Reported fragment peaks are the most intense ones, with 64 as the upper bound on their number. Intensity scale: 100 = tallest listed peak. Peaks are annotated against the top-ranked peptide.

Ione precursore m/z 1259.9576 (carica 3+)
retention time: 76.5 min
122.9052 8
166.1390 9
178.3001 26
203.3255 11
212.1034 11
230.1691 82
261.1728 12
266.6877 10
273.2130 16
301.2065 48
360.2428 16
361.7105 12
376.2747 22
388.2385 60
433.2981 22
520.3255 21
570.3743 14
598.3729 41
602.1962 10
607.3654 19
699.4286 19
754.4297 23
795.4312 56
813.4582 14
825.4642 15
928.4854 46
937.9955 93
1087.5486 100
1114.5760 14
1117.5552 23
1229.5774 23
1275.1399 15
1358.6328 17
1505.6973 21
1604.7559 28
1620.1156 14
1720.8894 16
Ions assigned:
y1 +K[TMT6plex]	376.2747
y2 +G	433.2981
y3 +S	520.3255
y4 +S	607.3654
y5 +F	754.4297
y6 +A	825.4642
y8 +EY	1117.5552
y10(2+) +K[TMT6plex]D	795.4312
y13(2+) +GLD	937.9955
y16(2+) +PSD	1087.5486
y19(2+) +EFV	1275.1399
b1 +[TMT6plex]-A	301.2065
b2 +S	388.2385
b4 +PI	598.3729
b5 +T	699.4286
b6 +N	813.4582
b7 +D	928.4854
b9 +GE	1114.5760
b10 +D	1229.5774
b11 +E	1358.6328
b12 +F	1505.6973
b13 +V	1604.7559
a1	273.2130
a2	360.2428
tag ion	230.1691
Call: [TMT6plex]-ASPITNDGEDEFVPSDGLDK[TMT6plex]DEYAFSSGK[TMT6plex] (confidence 99%)
Intensity explained: 85%; Bonds covered: 20 of 28; Source protein: DNA topoisomerase 2-beta (Top2b, Q64511); Precursor neutral mass: 3776.851 Da; Order not fixed by the main ion series: P3-I4, G8-E9, P14-D16, G17-D19, K20-D21, E22-Y23

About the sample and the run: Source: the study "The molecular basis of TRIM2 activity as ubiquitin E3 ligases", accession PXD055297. Species listed for the study: Homo sapiens and Mus musculus. The sample: method: TMT isobaric labelling, high pH reversed-phase fractionation, nanoLC-MS/MS DDA; fraction: fraction 10. The protease here was trypsin. Fragmentation used: HCD.